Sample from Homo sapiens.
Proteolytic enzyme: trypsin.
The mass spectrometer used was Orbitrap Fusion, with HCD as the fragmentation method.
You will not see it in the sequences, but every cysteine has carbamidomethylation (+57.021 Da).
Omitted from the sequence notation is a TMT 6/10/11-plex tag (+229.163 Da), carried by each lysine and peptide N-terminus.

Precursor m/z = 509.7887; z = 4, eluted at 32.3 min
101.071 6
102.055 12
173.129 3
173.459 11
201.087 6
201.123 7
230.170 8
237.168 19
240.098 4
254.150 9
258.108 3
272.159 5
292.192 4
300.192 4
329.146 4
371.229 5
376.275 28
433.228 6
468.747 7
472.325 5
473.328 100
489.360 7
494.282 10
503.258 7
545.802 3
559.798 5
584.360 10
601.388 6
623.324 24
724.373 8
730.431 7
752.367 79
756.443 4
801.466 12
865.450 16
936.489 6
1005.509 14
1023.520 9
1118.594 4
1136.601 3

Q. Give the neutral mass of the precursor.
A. The expression (m/z − 1.00728) × 4 evaluates to 2035.126 Da.

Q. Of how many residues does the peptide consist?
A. 14 residues long.

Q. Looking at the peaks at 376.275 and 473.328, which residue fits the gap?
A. Spacing 97.053 -> proline (P), residue mass 97.053.

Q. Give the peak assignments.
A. Imm-Q (101.071), Imm-E (102.055), internal SL-28 (173.129), internal AE (201.087), internal SL (201.123), whole tag (230.170), y2^2 (237.168), internal EQ-18 (240.098), internal IAS-18 (254.150), internal EQ (258.108), internal IAS (272.159), internal SLV (300.192), internal AEQ (329.146), internal ASLV (371.229), y1 (376.275), y2 (473.328), b2 (494.282), y3-17 (584.360), y3 (601.388), b3 (623.324), a4 (724.373), y4 (730.431), b4 (752.367), y5 (801.466), b5 (865.450), b6 (936.489), b7-18 (1005.509), b7 (1023.520), b8-18 (1118.594), b8 (1136.601)

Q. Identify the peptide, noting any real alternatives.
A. TYEEIASLVAEQPK
Est. probability: 99%
Other contenders: none

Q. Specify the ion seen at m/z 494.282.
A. m/z 494.282 is b2: the first 2 residues (TY), charge 1+.

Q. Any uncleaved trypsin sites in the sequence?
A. Missed cleavages: none.

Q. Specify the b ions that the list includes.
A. b2, b3, b4, b5, b6, b7 and b8.